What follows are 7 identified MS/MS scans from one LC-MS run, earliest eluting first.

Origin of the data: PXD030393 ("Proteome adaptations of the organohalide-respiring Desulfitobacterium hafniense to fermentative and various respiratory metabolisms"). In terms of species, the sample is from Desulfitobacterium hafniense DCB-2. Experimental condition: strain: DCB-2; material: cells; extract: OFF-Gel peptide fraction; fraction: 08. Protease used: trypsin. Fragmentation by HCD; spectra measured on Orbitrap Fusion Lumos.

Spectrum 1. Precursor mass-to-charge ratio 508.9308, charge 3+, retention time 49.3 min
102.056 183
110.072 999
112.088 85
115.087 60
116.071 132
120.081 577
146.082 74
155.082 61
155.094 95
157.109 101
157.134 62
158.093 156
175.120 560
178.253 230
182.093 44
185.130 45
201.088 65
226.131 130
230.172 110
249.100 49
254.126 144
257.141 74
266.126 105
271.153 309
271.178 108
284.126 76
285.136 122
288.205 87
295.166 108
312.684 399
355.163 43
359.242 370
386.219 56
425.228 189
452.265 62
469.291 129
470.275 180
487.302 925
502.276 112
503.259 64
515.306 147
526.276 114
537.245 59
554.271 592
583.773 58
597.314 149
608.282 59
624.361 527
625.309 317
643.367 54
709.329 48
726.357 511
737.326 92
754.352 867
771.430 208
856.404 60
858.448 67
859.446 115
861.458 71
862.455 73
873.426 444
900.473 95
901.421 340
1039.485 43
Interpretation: RNPGEAEFHQALR (confidence 0.99)
Assigned peaks: 102.056 [immonium E], 110.072 [immonium H], 112.088 [immonium R-NH3], 120.081 [immonium F], 155.082 [int(PG)], 157.109 [y1-H2O], 157.134 [int(AL-CO)], 158.093 [y1-NH3], 175.120 [y1], 185.130 [int(AL)], 201.088 [int(EA)], 254.126 [b2-NH3], 257.141 [int(FH-CO)], 266.126 [int(HQ)], 271.153 [b2], 271.178 [y2-NH3], 284.126 [int(PGE)], 285.136 [int(FH)], 288.205 [y2], 312.684 [y5 2+], 355.163 [int(PGEA)], 359.242 [y3], 386.219 [y6 2+], 425.228 [b4], 469.291 [y4-H2O], 470.275 [y4-NH3], 487.302 [y4], 503.259 [p-NH3 3+], 526.276 [a5], 537.245 [b5-NH3], 554.271 [b5], 583.773 [b10 2+], 597.314 [a6], 608.282 [b6-NH3], 624.361 [y5], 625.309 [b6], 726.357 [a7], 737.326 [b7-NH3], 754.352 [b7], 771.430 [y6], 873.426 [a8], 900.473 [y7], 901.421 [b8]

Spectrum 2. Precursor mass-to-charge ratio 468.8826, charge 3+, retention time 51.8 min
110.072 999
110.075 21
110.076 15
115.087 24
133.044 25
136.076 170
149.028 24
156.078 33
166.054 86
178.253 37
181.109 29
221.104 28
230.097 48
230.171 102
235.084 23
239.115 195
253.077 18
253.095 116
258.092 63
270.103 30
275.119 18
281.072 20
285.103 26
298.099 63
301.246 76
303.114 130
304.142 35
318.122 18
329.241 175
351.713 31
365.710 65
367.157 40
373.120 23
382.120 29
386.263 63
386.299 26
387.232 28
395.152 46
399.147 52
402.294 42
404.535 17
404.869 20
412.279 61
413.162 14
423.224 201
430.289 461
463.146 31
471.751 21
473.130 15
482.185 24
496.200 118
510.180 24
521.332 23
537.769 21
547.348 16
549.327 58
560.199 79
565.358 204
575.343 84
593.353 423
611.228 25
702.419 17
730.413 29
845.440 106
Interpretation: [TMT6plex]-VTYHDPC[Carbamidomethyl]HM[Oxidation] (confidence 0.99)
Assigned peaks: 110.072 [immonium H], 133.044 [immonium C(cam)], 136.076 [immonium Y], 166.054 [y1], 230.097 [int(PC[Carbamidomethyl]-CO)], 230.171 [intact tag], 239.115 [y2-CH4SO], 253.095 [int(HD)], 258.092 [int(PC[Carbamidomethyl])], 270.103 [int(C[Carbamidomethyl]H-CO)], 285.103 [y2-H2O], 298.099 [int(C[Carbamidomethyl]H)], 301.246 [a1], 303.114 [y2], 329.241 [b1], 365.710 [b4 2+], 373.120 [int(DPC[Carbamidomethyl])], 395.152 [int(PC[Carbamidomethyl]H)], 399.147 [y3-CH4SO], 402.294 [a2], 412.279 [b2-H2O], 423.224 [b5 2+], 430.289 [b2], 463.146 [y3], 471.751 [b6 2+], 496.200 [y4-CH4SO], 510.180 [int(HDPC[Carbamidomethyl])], 560.199 [y4], 565.358 [a3], 575.343 [b3-H2O], 593.353 [b3], 611.228 [y5-CH4SO], 702.419 [a4], 730.413 [b4], 845.440 [b5]

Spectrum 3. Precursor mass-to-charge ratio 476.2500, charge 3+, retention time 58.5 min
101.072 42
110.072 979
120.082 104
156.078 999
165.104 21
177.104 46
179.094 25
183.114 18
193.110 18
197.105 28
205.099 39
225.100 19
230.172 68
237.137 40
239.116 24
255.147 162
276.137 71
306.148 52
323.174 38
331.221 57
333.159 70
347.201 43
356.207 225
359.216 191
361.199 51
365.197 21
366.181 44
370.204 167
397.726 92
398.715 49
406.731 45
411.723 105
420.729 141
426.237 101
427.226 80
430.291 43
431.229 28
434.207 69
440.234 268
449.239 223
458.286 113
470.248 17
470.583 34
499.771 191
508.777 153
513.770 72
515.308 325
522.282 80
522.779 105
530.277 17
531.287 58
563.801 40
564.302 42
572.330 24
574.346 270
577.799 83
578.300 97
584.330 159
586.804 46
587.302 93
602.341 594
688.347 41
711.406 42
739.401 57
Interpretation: [TMT6plex]-EVGSHTGFQVH (confidence 0.99)
Assigned peaks: 101.072 [immonium Q], 110.072 [immonium H], 120.082 [immonium F], 156.078 [y1], 177.104 [int(GF-CO)], 197.105 [int(SH-CO)], 205.099 [int(GF)], 225.100 [int(SH)], 230.172 [intact tag], 237.137 [y2-H2O], 239.116 [int(HT)], 255.147 [y2], 276.137 [int(FQ)], 306.148 [int(TGF)], 331.221 [a1], 333.159 [int(GFQ)], 359.216 [b1], 361.199 [b5-H2O 2+], 365.197 [y3-H2O], 366.181 [y3-NH3], 370.204 [b5 2+], 411.723 [b6-H2O 2+], 420.729 [b6 2+], 430.291 [a2], 434.207 [int(TGFQ)], 440.234 [b7-H2O 2+], 449.239 [b7 2+], 458.286 [b2], 470.248 [p-H2O 3+], 513.770 [b8-H2O 2+], 515.308 [b3], 522.779 [b8 2+], 530.277 [y4], 574.346 [a4], 577.799 [b9-H2O 2+], 578.300 [b9-H2O 2+ iso1], 584.330 [b4-H2O], 586.804 [b9 2+], 587.302 [y5], 602.341 [b4], 688.347 [y6], 711.406 [a5], 739.401 [b5]

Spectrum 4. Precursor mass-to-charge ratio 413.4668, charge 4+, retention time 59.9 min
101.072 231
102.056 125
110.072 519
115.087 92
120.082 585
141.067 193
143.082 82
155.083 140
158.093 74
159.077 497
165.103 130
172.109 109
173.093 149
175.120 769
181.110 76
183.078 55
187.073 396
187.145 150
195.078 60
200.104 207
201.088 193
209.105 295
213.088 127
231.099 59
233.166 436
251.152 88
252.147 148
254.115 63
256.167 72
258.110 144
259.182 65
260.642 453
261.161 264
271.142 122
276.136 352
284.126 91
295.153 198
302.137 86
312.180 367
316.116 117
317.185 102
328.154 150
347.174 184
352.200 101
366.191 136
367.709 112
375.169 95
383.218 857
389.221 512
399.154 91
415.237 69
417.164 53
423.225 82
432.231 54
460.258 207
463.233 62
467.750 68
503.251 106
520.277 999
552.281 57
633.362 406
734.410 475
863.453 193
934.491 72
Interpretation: LFQAAADAETLHAHR (confidence 0.99)
Assigned peaks: 101.072 [immonium Q], 102.056 [immonium E], 110.072 [immonium H], 115.087 [int(AA-CO)], 120.082 [immonium F], 143.082 [int(AA)], 158.093 [y1-NH3], 159.077 [int(AD-CO)], 172.109 [int(QA-CO)], 173.093 [int(AE-CO)], 175.120 [y1], 181.110 [int(HA-CO)], 183.078 [int(AE-H2O)], 187.073 [int(AD)], 200.104 [int(QA)], 201.088 [int(AE)], 209.105 [int(HA)], 213.088 [int(ET-H2O)], 231.099 [int(ET)], 233.166 [a2], 251.152 [int(LH)], 258.110 [int(AAD)], 260.642 [y4 2+], 261.161 [b2], 271.142 [int(QAA)], 276.136 [int(FQ)], 284.126 [int(AET-H2O)], 295.153 [y2-NH3], 302.137 [int(AET)], 312.180 [y2], 316.116 [int(DAE)], 317.185 [y5 2+], 347.174 [int(FQA)], 352.200 [int(TLH)], 366.191 [y3-NH3], 367.709 [y6 2+], 383.218 [y3], 389.221 [b3], 417.164 [int(DAET)], 423.225 [y7-H2O 2+], 432.231 [y7 2+], 460.258 [b4], 467.750 [y8 2+], 503.251 [y4-NH3], 520.277 [y4], 633.362 [y5], 734.410 [y6], 863.453 [y7], 934.491 [y8]

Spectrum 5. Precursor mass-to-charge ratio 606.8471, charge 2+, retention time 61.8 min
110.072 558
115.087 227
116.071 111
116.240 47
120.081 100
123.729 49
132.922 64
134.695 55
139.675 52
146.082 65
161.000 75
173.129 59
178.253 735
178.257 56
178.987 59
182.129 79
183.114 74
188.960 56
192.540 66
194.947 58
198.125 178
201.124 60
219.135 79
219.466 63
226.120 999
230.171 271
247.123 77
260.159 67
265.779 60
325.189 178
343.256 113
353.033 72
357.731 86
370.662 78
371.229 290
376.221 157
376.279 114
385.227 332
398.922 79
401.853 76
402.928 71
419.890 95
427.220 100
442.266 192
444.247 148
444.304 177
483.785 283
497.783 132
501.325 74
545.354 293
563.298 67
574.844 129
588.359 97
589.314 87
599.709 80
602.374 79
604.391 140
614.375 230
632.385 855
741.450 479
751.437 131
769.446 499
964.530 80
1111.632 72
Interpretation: [TMT6plex]-LTTSHPQVT (confidence 0.98)
Assigned peaks: 110.072 [immonium H], 201.124 [y2-H2O], 219.135 [y2], 230.171 [intact tag], 325.189 [int(PQV)], 343.256 [b1], 376.221 [b5-H2O 2+], 385.227 [b5 2+], 427.220 [y4-NH3], 444.247 [y4], 444.304 [b2], 497.783 [b7 2+], 545.354 [b3], 563.298 [y5-H2O], 604.391 [a4], 614.375 [b4-H2O], 632.385 [b4], 741.450 [a5], 751.437 [b5-H2O], 769.446 [b5]

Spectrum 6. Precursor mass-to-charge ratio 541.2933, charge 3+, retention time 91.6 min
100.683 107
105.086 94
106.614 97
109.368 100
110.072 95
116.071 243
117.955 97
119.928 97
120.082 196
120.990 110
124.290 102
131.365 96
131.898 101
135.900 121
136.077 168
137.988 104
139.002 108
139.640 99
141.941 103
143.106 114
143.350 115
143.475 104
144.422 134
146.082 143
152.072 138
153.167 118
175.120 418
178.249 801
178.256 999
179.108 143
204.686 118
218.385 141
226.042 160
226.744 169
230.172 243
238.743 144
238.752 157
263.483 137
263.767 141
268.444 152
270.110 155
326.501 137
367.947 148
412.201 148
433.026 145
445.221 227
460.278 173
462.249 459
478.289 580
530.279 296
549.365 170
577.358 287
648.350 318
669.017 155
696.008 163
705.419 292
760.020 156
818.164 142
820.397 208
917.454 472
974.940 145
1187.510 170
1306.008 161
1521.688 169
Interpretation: [TMT6plex]-FTVQPGDSVPW[Trp->Kynurenin]R (confidence 0.90)
Assigned peaks: 120.082 [immonium F], 175.120 [y1], 230.172 [intact tag], 270.110 [int(PGD)], 445.221 [y3-NH3], 460.278 [b2-H2O], 462.249 [y3], 478.289 [b2], 549.365 [a3], 577.358 [b3], 648.350 [y5], 705.419 [b4], 820.397 [y7], 917.454 [y8]

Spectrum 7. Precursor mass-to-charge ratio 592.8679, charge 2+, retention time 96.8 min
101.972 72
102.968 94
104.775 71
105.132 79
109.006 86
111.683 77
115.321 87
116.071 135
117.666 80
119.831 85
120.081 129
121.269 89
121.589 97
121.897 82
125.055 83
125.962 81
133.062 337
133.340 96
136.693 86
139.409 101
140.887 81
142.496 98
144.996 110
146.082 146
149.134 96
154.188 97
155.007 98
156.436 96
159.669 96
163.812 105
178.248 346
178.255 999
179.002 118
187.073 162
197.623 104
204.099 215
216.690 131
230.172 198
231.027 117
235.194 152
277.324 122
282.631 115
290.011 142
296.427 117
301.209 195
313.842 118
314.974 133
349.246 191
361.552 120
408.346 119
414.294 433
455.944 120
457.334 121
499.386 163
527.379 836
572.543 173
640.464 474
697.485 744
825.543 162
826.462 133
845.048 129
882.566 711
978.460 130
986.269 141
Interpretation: [TMT6plex]-ALIIGAGGVAN (confidence 0.99)
Assigned peaks: 133.062 [y1], 187.073 [y2-NH3], 204.099 [y2], 230.172 [intact tag], 301.209 [b1], 414.294 [b2], 499.386 [a3], 527.379 [b3], 640.464 [b4], 697.485 [b5], 825.543 [b7], 882.566 [b8]